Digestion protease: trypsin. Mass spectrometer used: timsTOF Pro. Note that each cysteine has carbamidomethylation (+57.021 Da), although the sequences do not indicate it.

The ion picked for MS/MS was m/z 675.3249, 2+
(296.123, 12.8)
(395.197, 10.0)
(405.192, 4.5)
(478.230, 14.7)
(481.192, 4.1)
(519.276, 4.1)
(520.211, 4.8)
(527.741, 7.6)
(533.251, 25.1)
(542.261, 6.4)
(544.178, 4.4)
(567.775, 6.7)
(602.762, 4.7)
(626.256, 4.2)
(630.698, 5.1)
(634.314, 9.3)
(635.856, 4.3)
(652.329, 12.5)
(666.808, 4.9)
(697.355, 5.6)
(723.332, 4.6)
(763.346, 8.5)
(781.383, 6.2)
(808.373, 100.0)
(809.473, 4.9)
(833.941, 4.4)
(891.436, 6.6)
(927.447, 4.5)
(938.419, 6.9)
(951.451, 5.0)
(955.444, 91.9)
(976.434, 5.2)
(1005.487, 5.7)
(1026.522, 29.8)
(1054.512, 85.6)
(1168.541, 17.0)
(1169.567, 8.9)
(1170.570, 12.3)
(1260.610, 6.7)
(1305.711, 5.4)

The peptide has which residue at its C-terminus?
Y = tyrosine.

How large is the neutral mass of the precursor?
That works out to 1348.635 Da: (m/z − 1.00728) × 2.

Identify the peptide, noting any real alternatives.
* RFDNFQFVNY: 0.99

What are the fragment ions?
y2 at 296.123; y3 at 395.197; y4 at 542.261; b4 at 533.251; b6 at 808.373; b7 at 955.444; b7++ at 478.230; b8 at 1054.512; b9 at 1168.541; b7-NH3 at 938.419; a7 at 927.447; a8 at 1026.522; prec-NH3++ at 666.808

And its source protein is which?
VWFA domain-containing protein (L914_05619, W2LKF6), residues 215 to 224; number of other genes with the same peptide: 2.

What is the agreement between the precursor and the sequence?
The calculated m/z is 675.3173, so the error is +11.3 ppm.